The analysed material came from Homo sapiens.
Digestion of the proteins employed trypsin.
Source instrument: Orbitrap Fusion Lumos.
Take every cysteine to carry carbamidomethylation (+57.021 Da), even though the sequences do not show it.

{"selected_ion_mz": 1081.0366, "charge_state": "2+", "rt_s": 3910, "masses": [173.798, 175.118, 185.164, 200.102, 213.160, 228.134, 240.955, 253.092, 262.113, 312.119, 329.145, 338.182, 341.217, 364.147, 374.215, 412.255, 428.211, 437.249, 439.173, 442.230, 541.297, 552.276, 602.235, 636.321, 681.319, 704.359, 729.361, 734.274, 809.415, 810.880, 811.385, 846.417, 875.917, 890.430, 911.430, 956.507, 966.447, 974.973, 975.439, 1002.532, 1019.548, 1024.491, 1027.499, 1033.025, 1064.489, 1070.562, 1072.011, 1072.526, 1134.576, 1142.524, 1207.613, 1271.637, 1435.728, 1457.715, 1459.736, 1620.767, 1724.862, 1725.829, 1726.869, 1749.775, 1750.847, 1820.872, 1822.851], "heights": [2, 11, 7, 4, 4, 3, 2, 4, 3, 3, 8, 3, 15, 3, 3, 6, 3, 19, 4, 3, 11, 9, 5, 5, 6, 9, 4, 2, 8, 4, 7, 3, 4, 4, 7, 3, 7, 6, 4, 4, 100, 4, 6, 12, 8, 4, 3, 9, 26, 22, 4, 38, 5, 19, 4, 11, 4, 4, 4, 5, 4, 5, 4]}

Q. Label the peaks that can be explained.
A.
175.118 → y1
185.164 → a2
200.102 → internal-QA
213.160 → b2
228.134 → internal-VQ
253.092 → internal-HD
329.145 → internal-QAE
338.182 → y2
341.217 → b3
364.147 → internal-AEY
412.255 → b4
428.211 → internal-VQAE
437.249 → y3
439.173 → internal-WHD
541.297 → b5
552.276 → y4
602.235 → internal-YWHD
636.321 → y10(2+)
681.319 → y5
704.359 → b6
729.361 → y11(2+)
809.415 → y6
890.430 → b7
966.447 → y15-NH3(2+)
1002.532 → y8-NH3
1019.548 → y8
1024.491 → y16(2+)
1027.499 → b8
1072.526 → p-NH3(2+)
1134.576 → y9
1142.524 → b9
1271.637 → y10
1457.715 → y11
1620.767 → y12
1820.872 → y14

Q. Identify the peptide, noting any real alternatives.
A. LVQAEYWHDPIKEDVYR
Chance of being right: 0.99